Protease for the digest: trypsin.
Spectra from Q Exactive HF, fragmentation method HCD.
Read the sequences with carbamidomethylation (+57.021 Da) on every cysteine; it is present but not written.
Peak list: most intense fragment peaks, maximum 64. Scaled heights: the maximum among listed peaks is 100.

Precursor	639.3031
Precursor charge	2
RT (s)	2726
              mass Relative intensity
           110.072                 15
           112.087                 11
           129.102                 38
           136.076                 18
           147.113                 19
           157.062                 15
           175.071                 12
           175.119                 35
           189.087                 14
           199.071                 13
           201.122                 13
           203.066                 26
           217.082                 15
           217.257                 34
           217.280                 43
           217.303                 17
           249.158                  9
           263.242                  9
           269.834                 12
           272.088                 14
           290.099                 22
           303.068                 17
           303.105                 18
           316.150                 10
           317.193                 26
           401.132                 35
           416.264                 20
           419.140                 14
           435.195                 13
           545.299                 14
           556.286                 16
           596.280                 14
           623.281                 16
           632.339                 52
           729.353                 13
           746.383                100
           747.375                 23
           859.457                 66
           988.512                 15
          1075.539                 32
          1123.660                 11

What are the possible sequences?
#1 SDSELNSEVAAR (prob. 0.99)

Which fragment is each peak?
y1 (175.119); y3 (317.193); y4 (416.264); y5 (545.299); y6 (632.339); y7 (746.383); y8 (859.457); y9 (988.512); y10 (1075.539); b2 (203.066); b3 (290.099); b4 (419.140); y7-NH3 (729.353); b3-H2O (272.088); b4-H2O (401.132); a2 (175.071); int. SE-CO (189.087); int. SE-H2O (199.071); int. SE (217.082); int. SEV (316.150); imm. R-NH3 (112.087)

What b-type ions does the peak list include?
b2, b3 and b4.

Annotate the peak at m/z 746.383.
The peak at m/z 746.383 belongs to y7, i.e. the last 7 residues (NSEVAAR), charge 1+.

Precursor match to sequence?
Calculated m/z: 639.3020; error: +1.7 ppm.